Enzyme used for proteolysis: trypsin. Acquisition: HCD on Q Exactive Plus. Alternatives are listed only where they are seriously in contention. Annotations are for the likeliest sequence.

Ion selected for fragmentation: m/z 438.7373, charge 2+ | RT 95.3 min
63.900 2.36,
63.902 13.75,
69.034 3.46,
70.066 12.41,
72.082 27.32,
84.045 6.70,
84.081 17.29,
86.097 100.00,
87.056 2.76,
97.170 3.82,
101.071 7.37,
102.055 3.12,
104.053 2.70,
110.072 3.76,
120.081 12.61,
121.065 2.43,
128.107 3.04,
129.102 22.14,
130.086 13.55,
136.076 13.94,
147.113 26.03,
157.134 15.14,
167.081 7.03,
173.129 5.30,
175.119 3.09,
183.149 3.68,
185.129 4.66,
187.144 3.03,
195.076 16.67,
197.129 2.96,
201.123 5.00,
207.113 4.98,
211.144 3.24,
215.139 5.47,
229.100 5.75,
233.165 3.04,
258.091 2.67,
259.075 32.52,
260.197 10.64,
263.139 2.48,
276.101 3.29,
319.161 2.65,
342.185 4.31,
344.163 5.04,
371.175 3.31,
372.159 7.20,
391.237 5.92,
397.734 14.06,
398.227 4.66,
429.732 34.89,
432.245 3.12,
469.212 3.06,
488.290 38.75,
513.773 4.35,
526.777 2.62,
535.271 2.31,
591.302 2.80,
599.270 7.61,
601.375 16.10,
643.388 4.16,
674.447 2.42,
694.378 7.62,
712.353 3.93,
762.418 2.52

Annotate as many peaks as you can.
[(70.066, "Imm-P"), (84.045, "Imm-Q-NH3"), (84.081, "Imm-K-NH3"), (86.097, "Imm-L/I"), (101.071, "a1+"), (104.053, "Imm-M"), (129.102, "y1-H2O+"), (130.086, "y1-NH3+"), (147.113, "y1+"), (183.149, "int. LP-CO"), (211.144, "int. LP"), (229.100, "int. PM"), (258.091, "b2-H2O+"), (259.075, "b2-NH3+"), (260.197, "y2+"), (276.101, "b2+"), (342.185, "int. LPM"), (371.175, "b3-H2O+"), (372.159, "b3-NH3+"), (391.237, "y3+"), (429.732, "p-H2O++"), (469.212, "b4-NH3+"), (488.290, "y4+"), (599.270, "b5-H2O+"), (601.375, "y5+"), (712.353, "b6-H2O+")]

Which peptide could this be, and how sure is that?
* QM(ox)LPMLK (0.99)

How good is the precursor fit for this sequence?
We calculate m/z 438.7377, so the error is -1.0 ppm.

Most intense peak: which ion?
Peak at m/z 86.097, assigned Imm-L/I: the immonium ion of leucine or isoleucine.

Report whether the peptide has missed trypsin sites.
Missed cleavages: none.